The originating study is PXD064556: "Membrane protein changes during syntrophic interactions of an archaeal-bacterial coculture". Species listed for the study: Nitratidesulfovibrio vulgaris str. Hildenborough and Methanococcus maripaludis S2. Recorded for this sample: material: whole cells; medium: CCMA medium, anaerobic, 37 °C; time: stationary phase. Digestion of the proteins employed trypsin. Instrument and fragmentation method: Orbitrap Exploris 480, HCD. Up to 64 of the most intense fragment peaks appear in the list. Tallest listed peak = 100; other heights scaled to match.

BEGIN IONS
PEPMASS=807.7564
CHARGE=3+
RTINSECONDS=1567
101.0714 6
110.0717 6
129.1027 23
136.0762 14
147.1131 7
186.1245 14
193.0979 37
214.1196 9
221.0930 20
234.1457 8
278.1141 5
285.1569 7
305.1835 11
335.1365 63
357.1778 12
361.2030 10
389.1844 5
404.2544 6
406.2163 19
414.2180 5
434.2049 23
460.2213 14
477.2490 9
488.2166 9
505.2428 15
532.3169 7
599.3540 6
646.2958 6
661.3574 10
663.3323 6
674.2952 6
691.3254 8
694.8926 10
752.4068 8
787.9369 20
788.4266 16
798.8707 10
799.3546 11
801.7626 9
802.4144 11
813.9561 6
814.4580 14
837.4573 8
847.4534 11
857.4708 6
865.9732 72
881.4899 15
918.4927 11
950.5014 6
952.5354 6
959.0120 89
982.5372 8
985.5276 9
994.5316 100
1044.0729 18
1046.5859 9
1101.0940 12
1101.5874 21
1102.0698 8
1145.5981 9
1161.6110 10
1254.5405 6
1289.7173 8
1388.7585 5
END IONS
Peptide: GYNVAWGVADVKDKASVEQVASK
Confidence: confident, 99%
PTMs: none
Elemental formula: C107H169N29O35
Error: +5.7 ppm
Share of listed intensity explained: 79%
Bonds covered: 20 of 22
Protein's organism: Nitratidesulfovibrio vulgaris
Observed mass: 2420.247 Da
Residues the ladder does not order: G1-Y2, S16-V17
Annotation: Imm-Q (101.0714) | y1-H2O (129.1027) | Imm-Y (136.0762) | y1 (147.1131) | int(NV-CO) (186.1245) | a2 (193.0979) | int(NV) (214.1196) | b2 (221.0930) | y2 (234.1457) | int(YN) (278.1141) | int(NVA) (285.1569) | y3 (305.1835) | b3 (335.1365) | y4 (404.2544) | int(VAWG) (414.2180) | b4 (434.2049) | a5 (477.2490) | b5-NH3 (488.2166) | b5 (505.2428) | y5 (532.3169) | y6 (661.3574) | a6 (663.3323) | b6-NH3 (674.2952) | b6 (691.3254) | y13 2+ (694.8926) | y14 2+ (752.4068) | y15 2+ (787.9369) | precursor-H2O 3+ (801.7626) | y16 2+ (837.4573) | y8 (847.4534) | y17-NH3 2+ (857.4708) | y17 2+ (865.9732) | y9 (918.4927) | y18-NH3 2+ (950.5014) | y18 2+ (959.0120) | y19-H2O 2+ (985.5276) | y19 2+ (994.5316) | y20 2+ (1044.0729) | y10 (1046.5859) | y21 2+ (1101.0940) | y21 2+ isotope (1101.5874) | y11 (1161.6110) | y12 (1289.7173)
Further peaks fit a co-eluting peptide: DLQIYTPGQPQGAVK (2+, m/z 807.93): b3 (357.1778) | y6 (599.3540) | y9 (881.4899) | y10 (982.5372) | y11 (1145.5981)